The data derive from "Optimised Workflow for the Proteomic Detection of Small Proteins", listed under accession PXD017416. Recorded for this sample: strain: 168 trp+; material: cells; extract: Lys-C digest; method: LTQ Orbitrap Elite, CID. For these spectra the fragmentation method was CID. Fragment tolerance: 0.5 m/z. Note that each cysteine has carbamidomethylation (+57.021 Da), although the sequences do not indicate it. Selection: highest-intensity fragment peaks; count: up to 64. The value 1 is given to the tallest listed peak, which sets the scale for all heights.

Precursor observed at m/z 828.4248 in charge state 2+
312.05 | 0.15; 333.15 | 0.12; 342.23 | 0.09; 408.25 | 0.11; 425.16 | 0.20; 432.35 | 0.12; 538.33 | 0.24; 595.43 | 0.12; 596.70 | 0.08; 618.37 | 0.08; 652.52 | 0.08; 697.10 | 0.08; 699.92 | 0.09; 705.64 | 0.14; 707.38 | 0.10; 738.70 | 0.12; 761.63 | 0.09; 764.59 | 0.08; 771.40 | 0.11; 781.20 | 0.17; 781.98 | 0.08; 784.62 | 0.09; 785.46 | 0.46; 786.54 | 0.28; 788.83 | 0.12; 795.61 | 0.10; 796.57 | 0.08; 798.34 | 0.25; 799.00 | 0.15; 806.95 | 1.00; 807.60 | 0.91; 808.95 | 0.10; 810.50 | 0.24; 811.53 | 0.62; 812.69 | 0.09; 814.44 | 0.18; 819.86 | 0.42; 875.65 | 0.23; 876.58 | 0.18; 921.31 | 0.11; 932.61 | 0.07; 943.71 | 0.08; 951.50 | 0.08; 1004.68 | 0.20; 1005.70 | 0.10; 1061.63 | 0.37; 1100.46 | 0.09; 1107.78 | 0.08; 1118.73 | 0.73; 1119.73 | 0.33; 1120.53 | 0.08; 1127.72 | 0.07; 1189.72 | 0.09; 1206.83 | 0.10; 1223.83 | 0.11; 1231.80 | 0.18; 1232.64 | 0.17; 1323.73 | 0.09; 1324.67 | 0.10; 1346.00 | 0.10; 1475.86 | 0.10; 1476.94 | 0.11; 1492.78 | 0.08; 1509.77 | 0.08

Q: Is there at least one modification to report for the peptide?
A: Yes. On the peptide: carbamylation on the N-terminus.

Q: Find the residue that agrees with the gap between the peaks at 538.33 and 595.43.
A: For a gap of 57.10, the match is glycine (G), with residue mass 57.02.

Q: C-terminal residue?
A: K, that is, lysine.

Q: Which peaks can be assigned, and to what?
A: 333.15 -> y3+ +ADK, 432.35 -> y4+ +V, 618.37 -> y6+ +SV, 705.64 -> y7+ +S, 875.65 -> y9+ +GL, 1004.68 -> y10+ +E, 1061.63 -> y11+ +G, 1118.73 -> y12+ +G, 1231.80 -> y13+ +I, 1475.86 -> y15+ +ML, 738.70 -> y15++, 312.05 -> b2+ +[Carbamyl]-HM, 425.16 -> b3+ +L, 538.33 -> b4+ +I, 595.43 -> b5+ +G, 652.52 -> b6+ +G, 781.20 -> b7+ +E, 951.50 -> b9+ +GL, 1323.73 -> b13+, 1509.77 -> b15+ +AD, 1492.78 -> b15-NH3+, 819.86 -> parent-H2O++, 1005.70 -> y10+ 13C, 1119.73 -> y12+ 13C, 1232.64 -> y13+ 13C, 1324.67 -> b13+ 13C, 1476.94 -> y15+ 13C

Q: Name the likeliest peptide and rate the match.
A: {"[Carbamyl]-HMLIGGEGLSSVVADK": 0.85, "anything else": 0.15}

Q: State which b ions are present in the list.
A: b2, b3, b4, b5, b6, b7, b9, b13 and b15.

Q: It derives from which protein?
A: Surfactin synthase subunit 1 (srfAA, P27206), residues 719 to 734.

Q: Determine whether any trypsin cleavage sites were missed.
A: No site was missed.